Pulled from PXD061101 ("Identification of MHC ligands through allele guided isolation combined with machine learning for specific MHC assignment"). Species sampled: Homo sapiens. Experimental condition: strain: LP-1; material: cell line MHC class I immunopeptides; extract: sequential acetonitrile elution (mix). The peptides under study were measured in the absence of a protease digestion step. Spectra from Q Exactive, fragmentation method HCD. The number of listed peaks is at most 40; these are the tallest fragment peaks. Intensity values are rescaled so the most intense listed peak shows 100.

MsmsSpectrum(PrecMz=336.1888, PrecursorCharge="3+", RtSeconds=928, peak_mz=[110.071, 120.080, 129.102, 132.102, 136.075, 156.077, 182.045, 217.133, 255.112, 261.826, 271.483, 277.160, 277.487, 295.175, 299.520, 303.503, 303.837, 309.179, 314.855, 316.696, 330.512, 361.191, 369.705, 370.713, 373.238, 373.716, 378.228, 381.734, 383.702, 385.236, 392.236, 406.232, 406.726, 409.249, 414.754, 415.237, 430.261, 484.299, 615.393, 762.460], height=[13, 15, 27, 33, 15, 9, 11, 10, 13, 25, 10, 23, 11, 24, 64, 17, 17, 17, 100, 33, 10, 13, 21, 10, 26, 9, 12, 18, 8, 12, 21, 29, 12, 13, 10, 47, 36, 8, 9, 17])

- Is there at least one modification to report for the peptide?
  Yes, the peptide carries oxidation on M1.

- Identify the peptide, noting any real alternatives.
  M(ox)PFKRQAL
Conf.: very strong, 99%
Other contenders: none found

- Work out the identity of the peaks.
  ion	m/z
y1+	132.102
y5+	615.393
y6+	762.460
y6++	381.734
y7++	430.261
precursor-CH4SO+++	314.855
precursor-NH3+++	330.512
F immonium	120.080

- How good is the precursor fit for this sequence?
  By calculation the m/z is 336.1883, which means an error of +1.6 ppm.

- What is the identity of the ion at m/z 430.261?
  At m/z 430.261 the ion is y7++, which denotes the last 7 residues (PFKRQAL), charge 2+.

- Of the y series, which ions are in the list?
  y1, y5, y6 and y7.